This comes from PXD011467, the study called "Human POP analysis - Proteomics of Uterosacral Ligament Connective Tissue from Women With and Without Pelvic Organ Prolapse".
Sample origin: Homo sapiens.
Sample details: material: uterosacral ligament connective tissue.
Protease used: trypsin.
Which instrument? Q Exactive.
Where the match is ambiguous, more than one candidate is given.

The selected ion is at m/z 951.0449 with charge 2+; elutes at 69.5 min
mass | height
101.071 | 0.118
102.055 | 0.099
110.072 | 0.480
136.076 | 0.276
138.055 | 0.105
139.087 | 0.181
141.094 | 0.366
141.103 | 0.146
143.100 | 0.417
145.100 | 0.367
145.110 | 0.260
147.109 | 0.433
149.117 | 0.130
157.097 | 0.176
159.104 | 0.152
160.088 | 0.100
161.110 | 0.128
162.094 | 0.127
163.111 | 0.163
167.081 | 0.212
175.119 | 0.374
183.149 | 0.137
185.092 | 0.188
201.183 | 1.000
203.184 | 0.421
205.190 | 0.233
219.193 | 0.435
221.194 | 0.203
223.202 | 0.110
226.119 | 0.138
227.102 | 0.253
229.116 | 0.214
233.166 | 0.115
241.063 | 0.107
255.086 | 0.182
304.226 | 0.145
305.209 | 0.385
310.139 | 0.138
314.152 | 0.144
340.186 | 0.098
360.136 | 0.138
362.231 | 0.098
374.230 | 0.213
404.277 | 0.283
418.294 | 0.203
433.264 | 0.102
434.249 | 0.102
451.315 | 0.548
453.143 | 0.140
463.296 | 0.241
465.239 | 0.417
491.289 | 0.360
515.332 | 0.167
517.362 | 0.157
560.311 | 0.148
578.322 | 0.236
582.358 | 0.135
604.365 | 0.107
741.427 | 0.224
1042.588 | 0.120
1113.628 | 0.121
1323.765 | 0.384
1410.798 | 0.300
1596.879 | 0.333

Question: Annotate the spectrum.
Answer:
- 175.119: y1 +R
- 515.332: y4 +LVQ
- 741.427: y6 +PE
- 1042.588: y9 +STL
- 1113.628: y10 +A
- 1323.765: y12 +PI
- 1410.798: y13 +S
- 491.289: b1 +[+304.2054]-W
- 578.322: b2 +S
- 560.311: b2-H2O
- 463.296: a1
- 101.071: immonium Q
- 102.055: immonium E

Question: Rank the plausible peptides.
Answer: [+304.2054]-WSPIASTLPELVQR [99%]

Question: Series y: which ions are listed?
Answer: y1, y4, y6, y9, y10, y12 and y13.

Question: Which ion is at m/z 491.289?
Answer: It is b1 at m/z 491.289: the first residue (W), charge 1+.

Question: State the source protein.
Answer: Dynactin subunit 2 (DCTN2, Q13561), residues 319 to 332.

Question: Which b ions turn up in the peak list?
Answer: b1 and b2.